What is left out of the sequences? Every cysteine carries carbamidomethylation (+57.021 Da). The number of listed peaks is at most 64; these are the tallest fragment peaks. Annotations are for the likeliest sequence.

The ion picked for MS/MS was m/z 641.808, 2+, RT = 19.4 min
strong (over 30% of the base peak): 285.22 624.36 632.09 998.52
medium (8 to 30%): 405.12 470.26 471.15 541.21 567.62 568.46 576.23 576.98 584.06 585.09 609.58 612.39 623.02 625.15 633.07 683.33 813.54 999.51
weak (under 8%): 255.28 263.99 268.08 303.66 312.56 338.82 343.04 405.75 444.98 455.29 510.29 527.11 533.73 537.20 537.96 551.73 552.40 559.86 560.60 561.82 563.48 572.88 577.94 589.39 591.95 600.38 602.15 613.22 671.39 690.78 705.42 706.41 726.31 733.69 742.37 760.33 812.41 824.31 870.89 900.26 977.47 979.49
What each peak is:
- 285.22: b(2)
- 470.26: y(4)
- 541.21: y(5)
- 568.46: y(11)++
- 600.38: b(5)
- 612.39: y(6)
- 613.22: y(6) iso1
- 671.39: b(6)
- 683.33: y(7)
- 742.37: b(7)
- 812.41: y(8)
- 813.54: b(8)
- 998.52: y(10)
- 999.51: y(10) iso1
First choice: FHGEEAAASAHR [near certain, 99%]
Monoisotopic mass: 1281.5850 Da | Intensity explained: 33% | Cleavages seen: 7 of 11 | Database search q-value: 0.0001 | Neutral mass: 1281.601 Da | Order not shown by the fragments: G3-E4, S9-R12

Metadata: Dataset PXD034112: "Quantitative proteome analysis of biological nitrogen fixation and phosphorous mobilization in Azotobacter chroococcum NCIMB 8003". Sample details: organism: Azotobacter chroococcum; strain: NCIMB 8003; material: cells. For digestion, trypsin was used. For these measurements the instrument was Orbitrap Fusion and fragmentation was done by CID. Fragment tolerance: 0.5 m/z.